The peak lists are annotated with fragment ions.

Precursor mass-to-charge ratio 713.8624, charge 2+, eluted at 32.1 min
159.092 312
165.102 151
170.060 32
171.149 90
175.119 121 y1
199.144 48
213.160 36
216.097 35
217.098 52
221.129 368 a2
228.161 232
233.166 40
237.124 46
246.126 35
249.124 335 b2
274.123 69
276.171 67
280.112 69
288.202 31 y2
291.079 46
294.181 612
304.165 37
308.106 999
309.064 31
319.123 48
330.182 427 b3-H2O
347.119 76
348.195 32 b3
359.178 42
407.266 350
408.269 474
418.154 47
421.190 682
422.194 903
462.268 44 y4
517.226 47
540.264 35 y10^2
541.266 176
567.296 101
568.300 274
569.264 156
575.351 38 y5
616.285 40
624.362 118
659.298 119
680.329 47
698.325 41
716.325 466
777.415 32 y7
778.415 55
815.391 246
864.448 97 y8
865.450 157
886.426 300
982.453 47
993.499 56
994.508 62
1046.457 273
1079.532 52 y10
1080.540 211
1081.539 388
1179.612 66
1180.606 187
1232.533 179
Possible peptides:
1. TFVSQSSDLSSLR	fairly high, 90%
Precursor error: +0.2 ppm
Explained intensity: 15%
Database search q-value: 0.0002
Observed mass: 1425.710 Da

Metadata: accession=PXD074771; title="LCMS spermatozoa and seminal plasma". Species of origin: Equus caballus. Proteolysis: trypsin. Note that the data were acquired on Q Exactive HF with HCD fragmentation.